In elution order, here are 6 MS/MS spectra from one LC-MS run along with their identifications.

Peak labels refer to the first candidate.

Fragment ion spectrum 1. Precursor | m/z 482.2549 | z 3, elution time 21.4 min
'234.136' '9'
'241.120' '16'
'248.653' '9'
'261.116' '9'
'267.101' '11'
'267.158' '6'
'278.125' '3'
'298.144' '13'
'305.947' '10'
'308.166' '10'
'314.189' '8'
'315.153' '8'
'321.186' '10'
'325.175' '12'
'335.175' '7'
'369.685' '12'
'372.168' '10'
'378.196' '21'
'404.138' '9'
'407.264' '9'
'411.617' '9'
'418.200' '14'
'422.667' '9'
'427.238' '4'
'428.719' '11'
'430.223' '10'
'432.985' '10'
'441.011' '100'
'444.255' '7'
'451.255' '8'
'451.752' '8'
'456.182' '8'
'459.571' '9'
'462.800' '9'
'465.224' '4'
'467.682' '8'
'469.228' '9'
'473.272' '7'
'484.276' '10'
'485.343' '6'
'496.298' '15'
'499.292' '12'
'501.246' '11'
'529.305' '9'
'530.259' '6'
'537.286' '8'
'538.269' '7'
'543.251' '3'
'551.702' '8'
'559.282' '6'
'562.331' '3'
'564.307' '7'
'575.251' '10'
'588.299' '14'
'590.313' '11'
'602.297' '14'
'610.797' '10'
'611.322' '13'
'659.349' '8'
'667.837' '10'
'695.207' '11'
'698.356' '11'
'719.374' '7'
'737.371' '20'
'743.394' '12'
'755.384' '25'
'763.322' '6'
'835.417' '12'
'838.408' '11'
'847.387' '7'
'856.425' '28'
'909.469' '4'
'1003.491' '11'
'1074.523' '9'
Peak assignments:
* 496.298 = y4
* 248.653 = y4++
* 611.322 = y5 +D
* 698.356 = y6 +S
* 755.384 = y7 +G
* 378.196 = y7++
* 856.425 = y8 +T
* 428.719 = y8++
* 1003.491 = y9 +F
* 1074.523 = y10 +A
* 737.371 = y7-H2O
* 369.685 = y7-NH3++
* 838.408 = y8-H2O
* 241.120 = b2-NH3
Proposed peptide: KEIAFTGSDHAIR (high)
Elemental formula: C63H101N19O20 | Precursor mass error: -2.9 ppm | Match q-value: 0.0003 | Observed mass: 1443.743 Da | Order not shown by the fragments: K1-I3, H10-R13

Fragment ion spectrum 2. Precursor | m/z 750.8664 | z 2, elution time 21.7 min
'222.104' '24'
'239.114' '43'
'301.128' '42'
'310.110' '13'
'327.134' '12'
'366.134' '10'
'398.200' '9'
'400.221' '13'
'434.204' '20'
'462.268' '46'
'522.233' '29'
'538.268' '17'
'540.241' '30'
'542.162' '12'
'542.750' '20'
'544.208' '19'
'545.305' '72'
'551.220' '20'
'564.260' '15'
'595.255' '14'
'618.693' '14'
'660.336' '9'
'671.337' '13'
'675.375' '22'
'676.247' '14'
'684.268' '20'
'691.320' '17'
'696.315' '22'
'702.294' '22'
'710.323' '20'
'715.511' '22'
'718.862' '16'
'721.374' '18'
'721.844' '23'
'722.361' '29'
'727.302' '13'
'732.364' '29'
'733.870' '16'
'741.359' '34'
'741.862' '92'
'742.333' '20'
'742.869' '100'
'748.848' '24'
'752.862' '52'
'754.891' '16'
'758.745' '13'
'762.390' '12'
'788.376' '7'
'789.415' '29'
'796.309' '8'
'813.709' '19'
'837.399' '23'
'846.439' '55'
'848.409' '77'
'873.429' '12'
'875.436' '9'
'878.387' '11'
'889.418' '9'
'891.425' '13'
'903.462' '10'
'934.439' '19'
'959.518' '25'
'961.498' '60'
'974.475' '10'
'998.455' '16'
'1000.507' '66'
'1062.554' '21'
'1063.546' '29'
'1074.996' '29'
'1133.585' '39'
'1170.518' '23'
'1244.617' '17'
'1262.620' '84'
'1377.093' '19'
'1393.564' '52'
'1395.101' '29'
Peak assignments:
* 545.305 = y4
* 660.336 = y5 +D
* 848.409 = y7 +ST
* 961.498 = y8 +L
* 1062.554 = y9 +T
* 1133.585 = y10 +A
* 1262.620 = y11 +E
* 239.114 = b2 +HT
* 540.241 = b5 +EAT
* 1244.617 = y11-H2O
* 522.233 = b5-H2O
* 741.862 = prec-H2O++
Proposed peptide: HTEATLSTDEQIR (high)
Elemental formula: C61H101N19O25 | Precursor mass error: -2.2 ppm | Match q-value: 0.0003 | Observed mass: 1499.718 Da | Order not shown by the fragments: H1-T2, S7-T8, E10-R13

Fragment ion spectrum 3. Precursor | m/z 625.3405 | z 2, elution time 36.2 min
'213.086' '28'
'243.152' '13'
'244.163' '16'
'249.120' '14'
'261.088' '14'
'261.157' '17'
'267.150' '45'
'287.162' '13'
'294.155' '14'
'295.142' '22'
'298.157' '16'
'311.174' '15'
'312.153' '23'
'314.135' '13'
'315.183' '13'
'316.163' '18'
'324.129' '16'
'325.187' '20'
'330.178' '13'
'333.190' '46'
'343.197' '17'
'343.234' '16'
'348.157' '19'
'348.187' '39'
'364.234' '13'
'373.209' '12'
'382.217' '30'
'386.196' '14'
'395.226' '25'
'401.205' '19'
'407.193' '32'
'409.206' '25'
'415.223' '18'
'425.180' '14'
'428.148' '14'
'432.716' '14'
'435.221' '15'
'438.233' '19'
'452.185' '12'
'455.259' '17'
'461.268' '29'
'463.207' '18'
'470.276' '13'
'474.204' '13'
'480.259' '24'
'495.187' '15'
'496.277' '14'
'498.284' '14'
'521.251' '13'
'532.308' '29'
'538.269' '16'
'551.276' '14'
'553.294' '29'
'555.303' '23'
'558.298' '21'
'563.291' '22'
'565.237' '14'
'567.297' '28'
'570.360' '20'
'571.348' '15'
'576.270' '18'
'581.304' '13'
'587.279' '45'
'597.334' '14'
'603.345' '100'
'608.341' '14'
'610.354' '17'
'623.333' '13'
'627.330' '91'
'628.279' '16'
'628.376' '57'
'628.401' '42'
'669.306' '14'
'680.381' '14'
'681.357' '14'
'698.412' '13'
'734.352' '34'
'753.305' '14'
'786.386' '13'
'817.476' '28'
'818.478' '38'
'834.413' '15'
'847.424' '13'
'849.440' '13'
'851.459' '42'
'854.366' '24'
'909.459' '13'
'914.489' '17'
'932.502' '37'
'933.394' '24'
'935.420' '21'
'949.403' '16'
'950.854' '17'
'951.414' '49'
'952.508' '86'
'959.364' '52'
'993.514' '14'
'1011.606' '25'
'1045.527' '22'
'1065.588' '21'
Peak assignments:
* 395.226 = y3 +FTK
* 496.277 = y4 +T
* 553.294 = y5 +G
* 851.459 = y8 +GQI
* 952.508 = y9 +T
* 1065.588 = y10 +I
* 438.233 = b5-H2O
Proposed peptide: SPITGQIGTFTK (fairly high)
Elemental formula: C56H92N14O18 | Precursor mass error: -4.0 ppm | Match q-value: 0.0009 | Observed mass: 1248.666 Da | Order not shown by the fragments: S1-P2, G5-I7, F10-K12

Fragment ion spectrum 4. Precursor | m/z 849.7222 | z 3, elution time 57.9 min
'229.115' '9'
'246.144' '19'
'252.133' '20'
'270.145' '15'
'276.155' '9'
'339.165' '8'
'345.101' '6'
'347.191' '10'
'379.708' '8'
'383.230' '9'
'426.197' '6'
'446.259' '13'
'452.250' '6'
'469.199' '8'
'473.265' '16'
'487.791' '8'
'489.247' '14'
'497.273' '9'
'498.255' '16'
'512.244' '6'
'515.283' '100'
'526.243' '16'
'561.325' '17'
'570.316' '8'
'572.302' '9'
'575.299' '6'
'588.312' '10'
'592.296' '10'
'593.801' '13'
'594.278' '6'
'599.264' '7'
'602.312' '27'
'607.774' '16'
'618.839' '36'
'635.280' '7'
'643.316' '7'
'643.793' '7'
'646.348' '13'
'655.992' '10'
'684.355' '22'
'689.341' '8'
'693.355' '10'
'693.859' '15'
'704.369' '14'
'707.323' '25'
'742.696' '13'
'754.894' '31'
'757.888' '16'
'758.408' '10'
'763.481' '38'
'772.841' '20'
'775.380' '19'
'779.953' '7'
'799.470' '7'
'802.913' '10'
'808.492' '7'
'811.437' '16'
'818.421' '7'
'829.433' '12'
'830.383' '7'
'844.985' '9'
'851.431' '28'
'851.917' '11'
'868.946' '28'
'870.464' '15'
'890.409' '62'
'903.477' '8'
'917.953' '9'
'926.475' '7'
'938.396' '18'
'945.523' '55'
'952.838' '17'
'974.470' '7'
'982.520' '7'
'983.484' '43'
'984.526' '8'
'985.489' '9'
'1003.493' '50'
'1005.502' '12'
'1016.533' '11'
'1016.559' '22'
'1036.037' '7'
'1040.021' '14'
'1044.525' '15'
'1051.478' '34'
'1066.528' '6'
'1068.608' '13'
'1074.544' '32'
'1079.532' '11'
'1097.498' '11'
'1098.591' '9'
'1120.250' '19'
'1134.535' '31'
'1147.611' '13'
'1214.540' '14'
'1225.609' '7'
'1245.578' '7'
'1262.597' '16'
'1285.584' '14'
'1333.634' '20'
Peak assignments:
* 276.155 = y2 +EK
* 446.259 = y4 +GL
* 575.299 = y5 +E
* 775.380 = y7 +EA
* 890.409 = y8 +D
* 1003.493 = y9 +I
* 1134.535 = y10 +M
* 1262.597 = y11 +Q
* 1333.634 = y12 +A
* 938.396 = b9
* 1051.478 = b10 +L
* 526.243 = b10++
* 1214.540 = b11 +Y
* 607.774 = b11++
* 1285.584 = b12 +A
* 707.323 = b13++ +Q
* 772.841 = b14++ +M
* 985.489 = y9-H2O
* 1245.578 = y11-NH3
* 599.264 = b11-NH3++
Proposed peptide: NLGHTGEDNLYAQMIDEAEGLEK (high)
Elemental formula: C107H167N29O41S | Precursor mass error: -5.8 ppm | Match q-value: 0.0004 | Observed mass: 2546.145 Da | Order not shown by the fragments: N1-N9, E17-A18, G20-L21, E22-K23

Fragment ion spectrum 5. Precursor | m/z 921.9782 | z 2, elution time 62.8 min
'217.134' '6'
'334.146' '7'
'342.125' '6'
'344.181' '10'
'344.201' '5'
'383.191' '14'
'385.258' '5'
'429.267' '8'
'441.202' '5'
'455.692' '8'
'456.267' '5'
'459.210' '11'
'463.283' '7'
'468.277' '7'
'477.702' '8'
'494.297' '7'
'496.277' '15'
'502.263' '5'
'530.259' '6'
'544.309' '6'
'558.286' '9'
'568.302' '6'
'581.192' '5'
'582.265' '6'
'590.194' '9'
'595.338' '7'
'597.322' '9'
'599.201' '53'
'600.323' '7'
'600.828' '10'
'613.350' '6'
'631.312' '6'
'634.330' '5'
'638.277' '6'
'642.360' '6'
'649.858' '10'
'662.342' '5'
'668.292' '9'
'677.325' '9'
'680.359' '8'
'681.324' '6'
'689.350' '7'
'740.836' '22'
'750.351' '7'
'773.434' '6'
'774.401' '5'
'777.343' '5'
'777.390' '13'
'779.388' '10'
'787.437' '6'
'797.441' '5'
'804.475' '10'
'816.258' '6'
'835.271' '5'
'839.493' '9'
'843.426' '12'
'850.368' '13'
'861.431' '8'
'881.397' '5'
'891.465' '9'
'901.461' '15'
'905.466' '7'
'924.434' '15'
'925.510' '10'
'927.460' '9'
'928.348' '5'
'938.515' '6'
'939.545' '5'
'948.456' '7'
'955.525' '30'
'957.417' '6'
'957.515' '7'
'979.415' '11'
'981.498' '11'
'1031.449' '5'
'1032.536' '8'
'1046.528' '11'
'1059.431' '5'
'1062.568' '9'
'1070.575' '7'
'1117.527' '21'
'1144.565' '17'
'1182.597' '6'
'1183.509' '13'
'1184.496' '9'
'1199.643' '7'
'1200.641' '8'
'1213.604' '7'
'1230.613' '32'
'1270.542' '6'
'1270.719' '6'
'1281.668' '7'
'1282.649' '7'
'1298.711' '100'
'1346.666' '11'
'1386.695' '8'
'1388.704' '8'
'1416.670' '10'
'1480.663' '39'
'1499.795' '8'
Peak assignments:
* 385.258 = y3 +PIR
* 901.461 = y7
* 1117.527 = y9 +SE
* 1230.613 = y10 +L
* 1386.695 = y12 +GV
* 1499.795 = y13 +L
* 344.181 = b3 +ETL
* 613.350 = b6 +LGV
* 1070.575 = b10
* 1213.604 = y10-NH3
* 496.277 = b5-H2O
* 595.338 = b6-H2O
Proposed peptide: ETLLGVLSEQVC[Carbamidomethyl]EPIR (fairly high)
Elemental formula: C79H135N21O27S | Precursor mass error: -7.5 ppm | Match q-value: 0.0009 | Observed mass: 1841.942 Da | Order not shown by the fragments: E1-L3, G5-V6, S8-E9, V11-E13, P14-R16

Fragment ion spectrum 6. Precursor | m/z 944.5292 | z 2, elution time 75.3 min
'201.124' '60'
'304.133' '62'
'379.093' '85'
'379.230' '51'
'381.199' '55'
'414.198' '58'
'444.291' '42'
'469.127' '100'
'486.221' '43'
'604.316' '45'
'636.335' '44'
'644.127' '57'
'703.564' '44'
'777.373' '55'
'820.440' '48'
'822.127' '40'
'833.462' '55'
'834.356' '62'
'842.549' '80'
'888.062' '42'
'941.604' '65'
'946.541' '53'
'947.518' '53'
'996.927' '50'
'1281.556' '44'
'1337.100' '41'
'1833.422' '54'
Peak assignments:
* 444.291 = y4
* 842.549 = y8
* 941.604 = y9 +V
* 304.133 = b3 +GVM[Oxidation]
* 834.356 = b8
Proposed peptide: GVM[Oxidation]ISNESIVTLIAGVIR (fairly high)
Elemental formula: C82H146N22O26S | Precursor mass error: -3.2 ppm | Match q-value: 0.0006 | Observed mass: 1887.044 Da | Order not shown by the fragments: G1-M3, I4-S8, T11-A14, G15-R18

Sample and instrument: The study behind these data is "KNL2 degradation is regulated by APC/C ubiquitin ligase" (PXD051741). The sample was prepared from Arabidopsis thaliana. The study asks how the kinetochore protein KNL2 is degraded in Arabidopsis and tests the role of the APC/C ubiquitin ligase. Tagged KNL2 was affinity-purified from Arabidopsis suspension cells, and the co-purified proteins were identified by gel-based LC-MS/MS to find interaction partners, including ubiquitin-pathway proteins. Sample conditions: extract: IgG bead affinity purification, in-gel tryptic digest. Digest: trypsin. Spectra were acquired on maXis.